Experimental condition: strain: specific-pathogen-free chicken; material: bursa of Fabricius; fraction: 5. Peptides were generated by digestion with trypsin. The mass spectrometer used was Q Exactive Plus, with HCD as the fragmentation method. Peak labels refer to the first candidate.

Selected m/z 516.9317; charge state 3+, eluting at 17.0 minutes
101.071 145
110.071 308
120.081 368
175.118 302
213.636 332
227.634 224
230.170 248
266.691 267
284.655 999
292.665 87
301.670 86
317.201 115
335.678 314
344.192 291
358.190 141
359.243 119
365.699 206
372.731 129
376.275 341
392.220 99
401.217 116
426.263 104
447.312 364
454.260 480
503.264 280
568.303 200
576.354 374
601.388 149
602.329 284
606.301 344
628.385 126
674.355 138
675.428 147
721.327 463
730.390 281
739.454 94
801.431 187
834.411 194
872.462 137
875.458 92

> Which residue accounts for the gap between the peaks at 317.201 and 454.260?
Gap: 137.059 | Match: histidine (H) | Residue mass: 137.059

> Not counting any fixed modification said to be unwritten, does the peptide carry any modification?
Yes, the peptide has a TMT 6/10/11-plex tag on the N-terminus and carbamidomethylation on C8.

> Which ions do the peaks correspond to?
175.118: y1, 359.243: y3, 606.301: y5, 721.327: y6, 834.411: y7, 317.201: b1, 454.260: b2, 227.634: b2++, 568.303: b3, 284.655: b3++, 358.190: b4++, 426.263: a2, 110.071: immonium H, 120.081: immonium F, 230.170: whole tag

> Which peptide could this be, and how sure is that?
{"[+229.1629]-SHNFLDSC[+57.0215]ALR": "confident, 99%"}

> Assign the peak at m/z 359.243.
m/z 359.243: y3, the last 3 residues (ALR), charge 1+.